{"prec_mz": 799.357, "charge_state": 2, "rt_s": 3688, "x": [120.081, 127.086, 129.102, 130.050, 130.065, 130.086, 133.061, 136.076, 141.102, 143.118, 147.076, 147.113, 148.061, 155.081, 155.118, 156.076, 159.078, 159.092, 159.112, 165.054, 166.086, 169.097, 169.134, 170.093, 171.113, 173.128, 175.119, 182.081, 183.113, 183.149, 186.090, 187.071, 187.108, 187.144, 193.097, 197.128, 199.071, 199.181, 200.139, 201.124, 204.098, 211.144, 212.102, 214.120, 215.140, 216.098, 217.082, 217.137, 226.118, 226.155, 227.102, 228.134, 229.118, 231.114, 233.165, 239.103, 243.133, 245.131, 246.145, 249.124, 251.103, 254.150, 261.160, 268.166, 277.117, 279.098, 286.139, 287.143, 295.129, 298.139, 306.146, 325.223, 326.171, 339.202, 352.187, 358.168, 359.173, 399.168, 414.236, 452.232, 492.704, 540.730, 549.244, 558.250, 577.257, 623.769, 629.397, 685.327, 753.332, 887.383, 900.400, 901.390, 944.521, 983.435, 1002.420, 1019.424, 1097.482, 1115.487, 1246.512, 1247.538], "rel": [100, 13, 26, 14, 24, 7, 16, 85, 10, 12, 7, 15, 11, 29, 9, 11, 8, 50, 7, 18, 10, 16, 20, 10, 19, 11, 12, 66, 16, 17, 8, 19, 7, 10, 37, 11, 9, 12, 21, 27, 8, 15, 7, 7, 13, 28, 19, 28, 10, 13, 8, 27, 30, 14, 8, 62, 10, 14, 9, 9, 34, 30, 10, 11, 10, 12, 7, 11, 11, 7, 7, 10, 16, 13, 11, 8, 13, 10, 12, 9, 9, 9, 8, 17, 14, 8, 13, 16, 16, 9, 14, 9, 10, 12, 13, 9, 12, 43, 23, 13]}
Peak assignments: 182.081: y1, 239.103: y2, 352.187: y3, 229.118: b2, 753.332: b6, 900.400: b7, 1115.487: b9, 558.250: b9++, 623.769: b10++, 983.435: b8-H2O, 1097.482: b9-H2O, 549.244: b9-H2O++, 201.124: a2, 359.173: int(NML), 120.081: immonium F, 136.076: immonium Y, 159.092: immonium W
Candidate peptides:
1. LDWSHNFTNMLGY (0.99)
PTMs: none
Chemical formula: C73H100N18O21S
Calculated monoisotopic mass: 1596.7031 Da
Matched intensity: 34%
Bonds covered: 7 of 12
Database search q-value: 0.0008
Observed mass: 1596.699 Da
Termini: one end was not made by the enzyme
Residues whose order the peaks leave open: L1-D2, W3-N6, T8-N9

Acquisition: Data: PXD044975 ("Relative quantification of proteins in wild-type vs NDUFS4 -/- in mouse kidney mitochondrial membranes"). The sample material stems from Mus musculus. Experimental condition: material: kidney mitochondrial membranes; genotype: Ndufs4 knockout (-/-); health: Leigh syndrome model; time: age 4-5 weeks. Digestion: trypsin. Acquisition: HCD on Q Exactive HF.